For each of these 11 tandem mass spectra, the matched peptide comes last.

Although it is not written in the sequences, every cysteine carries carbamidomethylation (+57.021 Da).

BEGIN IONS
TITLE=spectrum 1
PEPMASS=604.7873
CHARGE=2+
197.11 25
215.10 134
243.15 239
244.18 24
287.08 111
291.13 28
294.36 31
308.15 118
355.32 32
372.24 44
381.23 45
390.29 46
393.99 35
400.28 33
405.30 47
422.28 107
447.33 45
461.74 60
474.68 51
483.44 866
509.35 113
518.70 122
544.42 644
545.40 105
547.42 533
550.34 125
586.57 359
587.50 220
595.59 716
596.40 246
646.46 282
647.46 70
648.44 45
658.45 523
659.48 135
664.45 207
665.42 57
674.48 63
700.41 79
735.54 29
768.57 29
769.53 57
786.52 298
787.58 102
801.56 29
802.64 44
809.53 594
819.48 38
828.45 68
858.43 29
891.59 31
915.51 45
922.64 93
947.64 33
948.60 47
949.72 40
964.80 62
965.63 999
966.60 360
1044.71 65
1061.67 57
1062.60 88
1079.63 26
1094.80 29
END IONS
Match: DGNIYHQSFK
Certainty: 0.99
Labelled peaks:
mz,ion
595.59,precursor-H2O^2
809.53,y6
547.42,y9^2
646.46,y5
518.70,y8^2
509.35,y4
287.08,b3
922.64,y7
1062.60,b9
700.41,b6
647.46,y5 M+1
828.45,b7
405.30,y6^2
915.51,b8
381.23,y3
372.24,a4
400.28,b4
294.36,y2

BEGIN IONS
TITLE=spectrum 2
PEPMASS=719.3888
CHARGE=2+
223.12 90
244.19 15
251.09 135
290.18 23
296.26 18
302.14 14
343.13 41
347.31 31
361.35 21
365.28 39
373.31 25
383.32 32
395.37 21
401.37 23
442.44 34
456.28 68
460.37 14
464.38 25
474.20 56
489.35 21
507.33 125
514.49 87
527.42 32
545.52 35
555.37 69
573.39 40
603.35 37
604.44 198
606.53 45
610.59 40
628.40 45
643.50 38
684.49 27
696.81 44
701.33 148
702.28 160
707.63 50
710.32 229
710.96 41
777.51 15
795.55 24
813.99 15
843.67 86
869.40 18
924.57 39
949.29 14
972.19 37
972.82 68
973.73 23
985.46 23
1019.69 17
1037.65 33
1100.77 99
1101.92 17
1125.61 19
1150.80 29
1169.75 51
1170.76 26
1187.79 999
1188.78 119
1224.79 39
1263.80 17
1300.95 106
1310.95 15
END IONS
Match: HISQEEAELLLR
Certainty: 0.99
Labelled peaks:
mz,ion
1187.79,y10
710.32,precursor-H2O^2
1188.78,y10 M+1
1300.95,y11
1100.77,y9
514.49,y4
843.67,y7
972.82,y8
1169.75,y10-H2O
924.57,b8
643.50,y5
1037.65,b9
1150.80,b10
795.55,b7
401.37,y3
973.73,y8 M+1
1019.69,b9-H2O
1263.80,b11
1101.92,y9 M+1
777.51,b7-H2O

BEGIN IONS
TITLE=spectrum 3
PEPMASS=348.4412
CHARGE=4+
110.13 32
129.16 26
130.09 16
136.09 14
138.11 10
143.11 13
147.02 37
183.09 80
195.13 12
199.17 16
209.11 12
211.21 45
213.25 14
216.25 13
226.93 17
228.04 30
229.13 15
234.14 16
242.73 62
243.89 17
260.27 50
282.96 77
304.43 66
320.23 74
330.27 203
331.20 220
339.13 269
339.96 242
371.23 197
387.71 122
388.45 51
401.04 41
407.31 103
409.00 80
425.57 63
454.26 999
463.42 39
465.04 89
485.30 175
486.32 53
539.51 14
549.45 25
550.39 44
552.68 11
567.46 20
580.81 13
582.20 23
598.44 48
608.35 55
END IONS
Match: RDVLPDPIHNSK
Certainty: 0.99
Labelled peaks:
mz,ion
331.20,y3-NH3
330.27,y3-H2O
371.23,b3
485.30,y4
486.32,y4 M+1
598.44,y5
147.02,y1
110.13,immonium H

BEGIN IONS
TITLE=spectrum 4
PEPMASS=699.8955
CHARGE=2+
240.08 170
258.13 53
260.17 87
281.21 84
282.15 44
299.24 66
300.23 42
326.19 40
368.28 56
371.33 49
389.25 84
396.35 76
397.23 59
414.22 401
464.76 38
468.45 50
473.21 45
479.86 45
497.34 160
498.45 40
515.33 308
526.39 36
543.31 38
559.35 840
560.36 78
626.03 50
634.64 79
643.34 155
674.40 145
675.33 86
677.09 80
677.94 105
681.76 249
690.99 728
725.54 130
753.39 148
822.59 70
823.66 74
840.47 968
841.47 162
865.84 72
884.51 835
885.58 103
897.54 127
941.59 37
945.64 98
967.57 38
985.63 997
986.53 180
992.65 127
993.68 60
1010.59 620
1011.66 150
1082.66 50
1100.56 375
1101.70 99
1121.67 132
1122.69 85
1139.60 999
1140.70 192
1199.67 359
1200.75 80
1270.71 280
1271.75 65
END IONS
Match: KAVDTPIDGIEKL
Certainty: 0.99
Labelled peaks:
mz,ion
1139.60,b11
985.63,y9
840.47,b8
559.35,y5
884.51,y8
690.99,precursor-H2O^2
1010.59,b10
414.22,b4
1100.56,y10
1199.67,y11
515.33,b5
1270.71,y12
1140.70,b11 M+1
986.53,y9 M+1
841.47,b8 M+1
497.34,b5-H2O
1011.66,b10 M+1
674.40,y6
1121.67,b11-H2O
725.54,b7
992.65,b10-H2O
897.54,b9
885.58,y8 M+1
1101.70,y10 M+1
260.17,y2
1122.69,b11-H2O M+1
281.21,b3-H2O
389.25,y3
1200.75,y11 M+1
560.36,y5 M+1
396.35,b4-H2O
822.59,b8-H2O
299.24,b3
1271.75,y12 M+1
1082.66,y10-H2O
371.33,y3-H2O
498.45,b5-H2O M+1
967.57,y9-H2O

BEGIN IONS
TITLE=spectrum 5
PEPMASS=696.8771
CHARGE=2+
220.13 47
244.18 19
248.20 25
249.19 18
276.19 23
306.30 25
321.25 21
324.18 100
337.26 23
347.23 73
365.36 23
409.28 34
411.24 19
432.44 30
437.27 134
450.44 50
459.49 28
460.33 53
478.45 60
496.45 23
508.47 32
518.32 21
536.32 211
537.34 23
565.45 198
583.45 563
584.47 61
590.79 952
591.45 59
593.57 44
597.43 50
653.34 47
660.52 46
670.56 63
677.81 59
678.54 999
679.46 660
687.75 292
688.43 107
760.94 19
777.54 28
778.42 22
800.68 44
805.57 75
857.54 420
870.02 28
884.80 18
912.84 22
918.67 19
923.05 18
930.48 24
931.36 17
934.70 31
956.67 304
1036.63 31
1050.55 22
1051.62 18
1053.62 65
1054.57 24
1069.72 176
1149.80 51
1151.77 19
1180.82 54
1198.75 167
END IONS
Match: GHEIVGVIENTPK
Certainty: 0.95
Labelled peaks:
mz,ion
857.54,y8
956.67,y9
687.75,precursor-H2O^2
536.32,b5
565.45,a6
1069.72,y10
1198.75,y11
437.27,b4
324.18,b3
805.57,b8
1180.82,y11-H2O
1149.80,b11
800.68,y7
409.28,a4
508.47,a5
934.70,b9
777.54,a8
306.30,b3-H2O
537.34,b5 M+1
518.32,b5-H2O
244.18,y2

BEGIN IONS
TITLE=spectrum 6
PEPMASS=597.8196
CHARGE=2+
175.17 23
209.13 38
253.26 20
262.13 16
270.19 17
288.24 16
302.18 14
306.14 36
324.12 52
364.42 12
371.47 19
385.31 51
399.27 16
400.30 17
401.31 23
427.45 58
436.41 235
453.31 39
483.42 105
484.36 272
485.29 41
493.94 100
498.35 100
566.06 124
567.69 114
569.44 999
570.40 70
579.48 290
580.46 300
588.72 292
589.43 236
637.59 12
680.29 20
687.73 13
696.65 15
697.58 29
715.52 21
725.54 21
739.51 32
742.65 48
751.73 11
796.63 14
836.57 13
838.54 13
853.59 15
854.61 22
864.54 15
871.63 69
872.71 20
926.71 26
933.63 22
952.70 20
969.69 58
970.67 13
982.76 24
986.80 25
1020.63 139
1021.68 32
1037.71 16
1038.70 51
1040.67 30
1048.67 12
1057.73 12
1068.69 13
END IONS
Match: HADELNAIRR
Certainty: 0.99
Labelled peaks:
mz,ion
588.72,precursor-H2O^2
436.41,y7^2
1020.63,b9
566.06,b5
498.35,y4-NH3
493.94,y8^2
871.63,y7
969.69,y8-NH3
324.12,b3
742.65,y6
453.31,b4
209.13,b2
306.14,b3-H2O
1021.68,b9 M+1
1040.67,y9-NH3
986.80,y8
175.17,y1
854.61,y7-NH3
725.54,y6-NH3
680.29,b6
872.71,y7 M+1
970.67,y8-NH3 M+1

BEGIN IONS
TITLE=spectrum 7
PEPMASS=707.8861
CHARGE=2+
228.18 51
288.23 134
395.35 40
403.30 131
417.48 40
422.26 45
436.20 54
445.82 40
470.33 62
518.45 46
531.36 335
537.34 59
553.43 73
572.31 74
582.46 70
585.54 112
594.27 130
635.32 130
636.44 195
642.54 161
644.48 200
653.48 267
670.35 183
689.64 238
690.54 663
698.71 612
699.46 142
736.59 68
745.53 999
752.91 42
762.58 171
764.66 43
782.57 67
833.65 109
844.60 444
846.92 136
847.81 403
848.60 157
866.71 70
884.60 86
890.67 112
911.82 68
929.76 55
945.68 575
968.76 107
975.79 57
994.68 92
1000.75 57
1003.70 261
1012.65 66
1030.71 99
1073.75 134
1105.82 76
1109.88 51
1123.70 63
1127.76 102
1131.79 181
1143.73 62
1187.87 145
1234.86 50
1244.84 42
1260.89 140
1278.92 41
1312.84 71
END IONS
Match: INNQTVTLQDLR
Certainty: 0.99
Labelled peaks:
mz,ion
745.53,y6
698.71,precursor-H2O^2
945.68,y8
844.60,y7
531.36,y4
653.48,b6-NH3
644.48,y5
670.35,b6
642.54,y11-H2O^2 or a6
1187.87,y10
1073.75,y9
288.23,y2
403.30,y3
594.27,y10^2
585.54,y10-H2O^2
1127.76,b10
994.68,b9-H2O
884.60,b8
553.43,b5-H2O
866.71,b8-H2O
1012.65,b9
470.33,b4
537.34,y9^2
228.18,b2

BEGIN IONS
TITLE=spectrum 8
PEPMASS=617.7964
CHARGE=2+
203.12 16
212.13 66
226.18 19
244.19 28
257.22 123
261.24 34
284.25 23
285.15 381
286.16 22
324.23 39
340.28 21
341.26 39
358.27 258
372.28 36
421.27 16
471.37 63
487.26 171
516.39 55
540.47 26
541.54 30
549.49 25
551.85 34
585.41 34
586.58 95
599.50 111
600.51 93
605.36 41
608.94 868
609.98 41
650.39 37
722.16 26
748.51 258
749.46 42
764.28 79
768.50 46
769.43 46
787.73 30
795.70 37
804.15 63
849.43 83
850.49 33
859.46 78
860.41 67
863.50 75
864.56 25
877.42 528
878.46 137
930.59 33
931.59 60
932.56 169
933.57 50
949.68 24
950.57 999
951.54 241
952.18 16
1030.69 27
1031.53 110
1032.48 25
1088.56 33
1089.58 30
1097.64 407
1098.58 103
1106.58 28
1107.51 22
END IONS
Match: HFSDYNLPNK
Certainty: 0.99
Labelled peaks:
mz,ion
950.57,y8
608.94,precursor-H2O^2
877.42,b7
1097.64,y9
285.15,b2
358.27,y3
748.51,y6
951.54,y8 M+1
487.26,b4
932.56,y8-H2O
878.46,b7 M+1
257.22,a2
1098.58,y9 M+1
849.43,a7
764.28,b6
859.46,b7-H2O
863.50,y7
471.37,y4
749.46,y6 M+1
341.26,y3-NH3
650.39,b5
372.28,b3
261.24,y2
585.41,y5
1088.56,b9
244.19,y2-NH3
549.49,y9^2
864.56,y7 M+1
340.28,y3-H2O

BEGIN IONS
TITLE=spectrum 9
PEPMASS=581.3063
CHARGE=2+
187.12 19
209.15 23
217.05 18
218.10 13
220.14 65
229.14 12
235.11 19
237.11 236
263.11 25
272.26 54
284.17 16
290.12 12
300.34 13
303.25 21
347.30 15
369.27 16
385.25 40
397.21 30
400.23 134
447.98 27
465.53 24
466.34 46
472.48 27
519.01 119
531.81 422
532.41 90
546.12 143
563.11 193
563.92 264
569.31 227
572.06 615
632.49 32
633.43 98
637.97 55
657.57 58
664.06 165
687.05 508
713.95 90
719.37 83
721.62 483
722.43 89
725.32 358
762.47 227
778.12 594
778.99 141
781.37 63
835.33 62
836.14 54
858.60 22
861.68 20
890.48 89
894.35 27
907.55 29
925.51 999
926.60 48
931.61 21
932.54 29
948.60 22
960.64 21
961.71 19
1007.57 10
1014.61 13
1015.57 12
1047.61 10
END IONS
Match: VHYETFIPR
Certainty: 0.99
Labelled peaks:
mz,ion
925.51,y7
572.06,precursor-H2O^2
531.81,y8^2
237.11,b2
762.47,y6
400.23,b3
633.43,y5
532.41,y4
890.48,b7
220.14,b2-NH3
272.26,y2
926.60,y7 M+1
385.25,y3
907.55,y7-H2O
209.15,a2

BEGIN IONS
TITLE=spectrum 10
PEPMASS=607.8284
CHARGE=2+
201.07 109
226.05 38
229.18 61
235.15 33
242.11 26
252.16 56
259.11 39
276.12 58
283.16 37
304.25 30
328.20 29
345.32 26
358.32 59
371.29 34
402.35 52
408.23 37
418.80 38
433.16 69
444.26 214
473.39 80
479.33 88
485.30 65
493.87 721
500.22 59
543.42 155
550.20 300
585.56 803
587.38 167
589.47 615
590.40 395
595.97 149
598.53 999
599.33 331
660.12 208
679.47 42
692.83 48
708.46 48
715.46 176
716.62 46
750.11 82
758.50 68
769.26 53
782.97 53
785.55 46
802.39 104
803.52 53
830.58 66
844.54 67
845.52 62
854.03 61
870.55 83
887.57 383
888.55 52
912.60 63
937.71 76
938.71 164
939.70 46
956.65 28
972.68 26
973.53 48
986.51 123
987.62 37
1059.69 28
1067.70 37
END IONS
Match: DIVGDKNAINR
Certainty: 0.99
Labelled peaks:
mz,ion
598.53,precursor-H2O^2
493.87,y9^2
887.57,y8
550.20,y10^2
444.26,y8^2
715.46,y6
587.38,y5
986.51,y9
201.07,a2
870.55,y8-NH3
473.39,y4
830.58,y7
229.18,b2
358.32,y6^2
500.22,b5
402.35,y3
888.55,y8 M+1
716.62,y6 M+1
987.62,y9 M+1
328.20,b3

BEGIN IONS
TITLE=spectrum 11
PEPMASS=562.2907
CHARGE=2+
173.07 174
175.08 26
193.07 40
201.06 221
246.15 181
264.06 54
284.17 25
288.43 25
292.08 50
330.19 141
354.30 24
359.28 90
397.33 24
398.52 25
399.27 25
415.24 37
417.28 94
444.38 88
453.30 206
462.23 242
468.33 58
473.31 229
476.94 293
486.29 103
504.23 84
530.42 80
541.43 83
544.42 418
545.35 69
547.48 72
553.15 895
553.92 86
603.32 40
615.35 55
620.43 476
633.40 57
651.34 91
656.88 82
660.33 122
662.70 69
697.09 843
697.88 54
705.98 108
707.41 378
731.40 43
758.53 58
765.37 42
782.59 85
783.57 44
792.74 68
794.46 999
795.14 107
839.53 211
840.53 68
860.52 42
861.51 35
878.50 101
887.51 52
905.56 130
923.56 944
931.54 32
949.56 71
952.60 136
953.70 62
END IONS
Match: SLESSFNIAR
Certainty: 0.99
Labelled peaks:
mz,ion
794.46,y7
923.56,y8
553.15,precursor-H2O^2
620.43,y5
707.41,y6
462.23,y8^2
473.31,y4
201.06,b2
453.30,y8-H2O^2
246.15,y2
173.07,a2
330.19,b3
905.56,y8-H2O
486.29,b5-H2O
878.50,b8
417.28,b4
651.34,b6
359.28,y3
504.23,b5
949.56,b9
633.40,b6-H2O
860.52,b8-H2O
765.37,b7
603.32,y5-NH3
931.54,b9-H2O
175.08,y1
399.27,b4-H2O
354.30,y6^2

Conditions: Sample organism: Staphylococcus aureus subsp. aureus str. Newman. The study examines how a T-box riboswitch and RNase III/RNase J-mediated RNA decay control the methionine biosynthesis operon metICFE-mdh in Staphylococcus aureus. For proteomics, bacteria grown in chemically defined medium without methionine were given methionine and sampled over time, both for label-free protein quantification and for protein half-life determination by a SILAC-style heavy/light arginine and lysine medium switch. Proteolysis was carried out with trypsin. Fragment m/z values are accurate only to about 0.5.